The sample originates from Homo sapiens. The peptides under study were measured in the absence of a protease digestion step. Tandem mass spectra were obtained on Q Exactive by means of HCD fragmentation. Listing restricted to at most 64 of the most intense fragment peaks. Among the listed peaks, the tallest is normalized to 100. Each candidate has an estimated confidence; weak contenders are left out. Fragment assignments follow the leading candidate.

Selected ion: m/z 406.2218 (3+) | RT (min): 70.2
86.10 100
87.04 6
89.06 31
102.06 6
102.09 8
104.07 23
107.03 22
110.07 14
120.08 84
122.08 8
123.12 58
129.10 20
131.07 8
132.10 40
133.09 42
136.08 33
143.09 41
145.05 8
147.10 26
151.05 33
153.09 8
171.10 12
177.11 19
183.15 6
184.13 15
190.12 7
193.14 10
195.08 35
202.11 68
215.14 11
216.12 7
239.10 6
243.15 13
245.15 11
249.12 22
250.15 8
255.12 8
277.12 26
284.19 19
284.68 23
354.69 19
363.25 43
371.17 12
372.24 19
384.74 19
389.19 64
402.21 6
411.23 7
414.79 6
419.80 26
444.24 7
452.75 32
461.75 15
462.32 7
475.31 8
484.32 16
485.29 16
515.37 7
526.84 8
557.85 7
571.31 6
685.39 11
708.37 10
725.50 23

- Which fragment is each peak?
  86.10 -> L/I immonium, 102.06 -> E immonium, 110.07 -> H immonium, 132.10 -> y1, 136.08 -> Y immonium, 354.69 -> b6++, 411.23 -> b7++, 452.75 -> b8-H2O++, 461.75 -> b8++, 571.31 -> b5, 708.37 -> b6

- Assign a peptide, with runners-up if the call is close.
  KEAELHLTYL
Estimated confidence: 90%

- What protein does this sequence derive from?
  RING finger protein 214 (RNF214, Q8ND24), residues 372 to 381.

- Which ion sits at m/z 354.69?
  The signal at m/z 354.69 corresponds to b6++, namely the first 6 residues (KEAELH), charge 2+.

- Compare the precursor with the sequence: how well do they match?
  The calculated value is m/z 406.2239, and the resulting error is -5.2 ppm.